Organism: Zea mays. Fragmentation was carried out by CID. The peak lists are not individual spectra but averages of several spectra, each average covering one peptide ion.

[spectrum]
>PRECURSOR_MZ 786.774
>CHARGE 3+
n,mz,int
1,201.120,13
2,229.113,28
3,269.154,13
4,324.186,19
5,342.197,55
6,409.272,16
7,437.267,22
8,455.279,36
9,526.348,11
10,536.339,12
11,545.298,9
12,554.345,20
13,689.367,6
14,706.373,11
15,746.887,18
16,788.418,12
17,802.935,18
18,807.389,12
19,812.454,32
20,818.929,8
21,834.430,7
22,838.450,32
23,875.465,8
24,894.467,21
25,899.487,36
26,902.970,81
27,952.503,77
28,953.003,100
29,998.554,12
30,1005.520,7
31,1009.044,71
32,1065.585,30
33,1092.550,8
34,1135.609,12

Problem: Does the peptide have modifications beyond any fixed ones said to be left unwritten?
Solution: None to report.

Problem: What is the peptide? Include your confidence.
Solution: EVILVEALNLEHVSPGIYILH
Probability correct: 99%

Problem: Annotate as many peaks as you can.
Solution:
201.120  a2
229.113  b2
269.154  y2
324.186  b3-H2O
342.197  b3
437.267  b4-H2O
455.279  b4
526.348  a5
536.339  b5-H2O
545.298  y4
554.345  b5
689.367  y12++
802.935  y14++
812.454  y7
838.450  y15++
899.487  y8
902.970  y16++
952.503  y17++
953.003  y17++ isotope
998.554  y9
1009.044  y18++
1065.585  y19++
1135.609  y10